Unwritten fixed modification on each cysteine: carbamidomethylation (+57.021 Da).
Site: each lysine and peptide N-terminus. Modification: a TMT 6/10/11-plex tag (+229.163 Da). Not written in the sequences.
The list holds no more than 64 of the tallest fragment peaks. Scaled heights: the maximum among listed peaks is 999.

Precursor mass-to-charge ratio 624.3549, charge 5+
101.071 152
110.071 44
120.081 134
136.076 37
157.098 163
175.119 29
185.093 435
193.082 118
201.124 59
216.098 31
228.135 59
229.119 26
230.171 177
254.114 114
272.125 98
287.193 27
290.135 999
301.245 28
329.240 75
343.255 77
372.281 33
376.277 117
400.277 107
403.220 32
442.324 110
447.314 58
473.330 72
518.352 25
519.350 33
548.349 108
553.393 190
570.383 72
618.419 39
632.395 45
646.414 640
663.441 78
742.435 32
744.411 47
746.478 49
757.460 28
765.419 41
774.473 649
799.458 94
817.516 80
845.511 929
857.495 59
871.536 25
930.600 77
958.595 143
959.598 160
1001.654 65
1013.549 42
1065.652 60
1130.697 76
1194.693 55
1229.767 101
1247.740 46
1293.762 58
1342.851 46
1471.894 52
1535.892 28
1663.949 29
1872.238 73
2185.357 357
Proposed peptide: VIQGDGVDINTLQEIVEGM(+15.99)KQK
Probability: 90%
PTMs: oxidation on M19; Chemical formula: C127[13C]12H236N31[15N]3O43S; Monoisotopic mass: 3116.7360 Da; Organism: Homo sapiens; Order not fixed by the main ion series: G4-D5, V7-D8, I9-L12, E14-I15, G18-Q21
Peaks accounted for: 230.17 (whole tag), 101.07 (imm. Q), 376.28 (y_1+), 442.32 (b_2+), 1229.77 (y_7-CH4SO+), 799.46 (b_6+), 1130.70 (y_6-CH4SO+), 329.24 (b_1+), 570.38 (b_3+), 1001.65 (y_5-CH4SO+), 1065.65 (y_5+), 1293.76 (y_7+), 1194.69 (y_6+), 1471.89 (y_9-CH4SO+), 1342.85 (y_8-CH4SO+), 1013.55 (b_8+), 742.44 (b_5+), 1663.95 (y_10+), 301.25 (a_1+), 1535.89 (y_9+)

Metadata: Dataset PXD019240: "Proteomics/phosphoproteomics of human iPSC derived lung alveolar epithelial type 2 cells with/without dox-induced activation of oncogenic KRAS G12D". The sample originates from Homo sapiens. Conditions of this sample: strain: iPSC line with NKX2-1 GFP and SFTPC tdTomato reporters; material: iPSC-derived alveolar epithelial type 2 cells; genotype: doxycycline-inducible KRAS G12D in AAVS1; extract: whole proteome; tmt mix: doxycycline vs vehicle. Protease for the digest: trypsin. Note that the instrument was Q Exactive HF-X. Fragment peaks have been charge-reduced to 1+ wherever their charge could be determined.